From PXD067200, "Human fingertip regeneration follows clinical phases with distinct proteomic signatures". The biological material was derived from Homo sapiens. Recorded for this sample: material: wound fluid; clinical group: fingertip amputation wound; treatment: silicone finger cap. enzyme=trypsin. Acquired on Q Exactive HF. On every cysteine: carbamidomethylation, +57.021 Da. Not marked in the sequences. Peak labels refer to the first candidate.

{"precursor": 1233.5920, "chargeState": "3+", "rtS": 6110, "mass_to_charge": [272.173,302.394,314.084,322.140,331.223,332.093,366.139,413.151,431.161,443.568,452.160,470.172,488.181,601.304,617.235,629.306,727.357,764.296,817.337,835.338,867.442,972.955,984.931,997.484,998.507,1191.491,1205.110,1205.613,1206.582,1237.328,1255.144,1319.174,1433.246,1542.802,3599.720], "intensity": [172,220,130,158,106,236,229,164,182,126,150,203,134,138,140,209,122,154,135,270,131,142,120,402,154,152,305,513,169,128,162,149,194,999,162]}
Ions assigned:
* 331.223 = y2
* 997.484 = y7
* 1205.110 = y21²⁺
* 1319.174 = y23²⁺
* 332.093 = b2
* 431.161 = b3
* 488.181 = b4
* 764.296 = b6
* 835.338 = b7
* 1191.491 = b10
* 314.084 = b2-H2O
* 413.151 = b3-H2O
* 470.172 = b4-H2O
* 617.235 = b5-H2O
* 1205.613 = y21²⁺ iso1
Best match: (+42.01)-ECVGFEAVQEVPVGLVQPASATLYDYYNPERR, probability 40%